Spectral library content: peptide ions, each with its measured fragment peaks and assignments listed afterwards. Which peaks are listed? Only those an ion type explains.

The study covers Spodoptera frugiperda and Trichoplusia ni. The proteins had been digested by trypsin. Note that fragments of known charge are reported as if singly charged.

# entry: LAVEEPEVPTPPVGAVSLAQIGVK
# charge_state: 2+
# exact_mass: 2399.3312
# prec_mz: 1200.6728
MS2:
	171.113; 6 [internal AV]
	185.128; 12 [b2]
	199.108; 7 [internal PT]
	227.102; 31 [internal EP]
	229.118; 11 [internal VE]
	259.092; 10 [internal EE]
	284.197; 9 [b3]
	294.181; 5 [internal PPV]
	298.176; 6 [internal VPT]
	303.203; 6 [y3]
	326.171; 37 [internal PEV]
	358.160; 10 [internal VEE]
	413.240; 8 [b4]
	429.199; 7 [internal AVEE]
	521.307; 8 [internal PPVGAV]
	524.272; 4 [b5-H2O]
	542.282; 9 [b5]
	615.383; 8 [y6]
	639.334; 5 [b6]
	768.375; 11 [b7]
	815.496; 12 [y8]
	867.446; 8 [b8]
	1042.621; 10 [y11]
	1335.799; 100 [y14]
	1515.884; 5 [y16-H2O]
	1533.900; 70 [y16]
	1859.073; 9 [y19]
END
Match confidence: secure

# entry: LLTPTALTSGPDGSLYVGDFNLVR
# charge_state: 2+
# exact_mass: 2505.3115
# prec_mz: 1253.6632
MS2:
	171.113; 14 [internal TP-CO]
	175.119; 37 [y1]
	181.097; 31 [internal TP-H2O]
	199.108; 24 [internal TP]
	199.180; 28 [a2]
	215.139; 12 [internal LT]
	227.175; 37 [b2]
	252.134; 54 [internal PTA-H2O]
	270.145; 69 [internal PTA]
	274.187; 13 [y2]
	286.174; 14 [internal TAL]
	328.223; 15 [b3]
	371.192; 23 [internal TPTA]
	383.229; 46 [internal PTAL]
	484.278; 34 [internal PTALT]
	501.313; 10 [y4]
	579.351; 30 [b6-H2O]
	597.362; 19 [b6]
	648.382; 99 [y5]
	692.434; 13 [b7-H2O]
	763.410; 9 [y6]
	820.430; 71 [y7]
	919.499; 39 [y8]
	1082.562; 47 [y9]
	1195.650; 23 [y10]
	1282.678; 15 [y11]
	1339.700; 100 [y12]
	1551.779; 74 [y14]
	1608.799; 86 [y15]
	1695.833; 92 [y16]
	1796.881; 86 [y17]
	1909.974; 24 [y18]
	1980.997; 11 [y19]
END
Match confidence: secure

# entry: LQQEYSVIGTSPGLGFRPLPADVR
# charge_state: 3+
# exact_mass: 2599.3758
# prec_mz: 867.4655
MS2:
	120.081; 3 [immonium F]
	136.076; 6 [immonium Y]
	175.119; 11 [y1]
	225.123; 5 [b2-NH3]
	230.113; 3 [internal QE-CO]
	240.098; 6 [internal QE-H2O]
	242.150; 15 [b2]
	257.124; 3 [internal QQ]
	257.161; 3 [y2-NH3]
	258.108; 9 [internal QE]
	274.187; 100 [y2]
	353.180; 2 [b3-NH3]
	370.208; 5 [b3]
	421.171; 4 [internal QEY]
	499.252; 3 [b4]
	767.443; 4 [y7]
	1377.770; 5 [y13-NH3]
	1394.795; 4 [y13]
	1481.826; 4 [y14]
	1582.867; 5 [y15]
	1639.891; 28 [y16]
	1752.974; 27 [y17]
	1852.046; 9 [y18]
	1939.077; 20 [y19]
	2102.139; 18 [y20]
	2213.172; 2 [y21-H2O]
	2231.181; 10 [y21]
	2342.229; 6 [y22-NH3]
	2359.243; 10 [y22]
END
Match confidence: secure

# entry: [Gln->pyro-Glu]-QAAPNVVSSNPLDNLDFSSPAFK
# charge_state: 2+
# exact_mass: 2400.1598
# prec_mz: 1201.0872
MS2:
	120.081; 4 [immonium F]
	129.102; 4 [y1-H2O]
	147.113; 6 [y1]
	169.097; 6 [internal AP]
	184.108; 7 [internal PN-CO]
	212.103; 63 [internal PN]
	283.141; 7 [internal APN]
	294.181; 14 [y2]
	311.171; 34 [internal PNV]
	316.165; 4 [internal PAF]
	326.171; 5 [internal PLD]
	365.218; 9 [y3]
	410.239; 10 [internal PNVV]
	437.213; 6 [a5]
	440.214; 4 [internal NPLD]
	462.271; 35 [y4]
	465.209; 31 [b5]
	497.271; 4 [internal PNVVS]
	536.283; 14 [a6]
	549.303; 14 [y5]
	553.298; 5 [internal PLDNL]
	564.277; 100 [b6]
	636.335; 12 [y6]
	663.345; 8 [b7]
	668.324; 7 [internal PLDNLD]
	783.402; 16 [y7]
	898.427; 11 [y8]
	1011.508; 4 [y9]
	1125.555; 10 [y10]
	1240.584; 7 [y11]
	1450.719; 26 [y13]
	1564.758; 4 [y14]
	1738.826; 12 [y16]
	1837.893; 5 [y17]
END
Match confidence: secure

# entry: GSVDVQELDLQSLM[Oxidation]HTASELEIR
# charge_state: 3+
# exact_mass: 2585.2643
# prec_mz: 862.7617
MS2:
	110.072; 29 [immonium H]
	145.061; 34 [b2]
	175.119; 85 [y1]
	187.108; 51 [internal SV]
	201.123; 41 [internal SL]
	215.103; 54 [internal VD]
	226.119; 65 [b3-H2O]
	228.134; 29 [internal VQ]
	229.118; 40 [internal LD]
	244.129; 30 [b3]
	258.108; 35 [internal QE]
	288.203; 73 [y2]
	341.146; 51 [b4-H2O]
	357.177; 26 [internal VQE]
	359.156; 90 [b4]
	440.213; 28 [b5-H2O]
	746.405; 33 [y6]
	817.443; 53 [y7]
	918.492; 62 [y8]
	1055.546; 100 [y9]
	1138.585; 74 [y10-CH4SO]
	1338.702; 57 [y12-CH4SO]
	1402.703; 68 [y12]
	1643.843; 40 [y14]
	1758.868; 30 [y15]
	1937.004; 26 [y17-CH4SO]
END
Match confidence: secure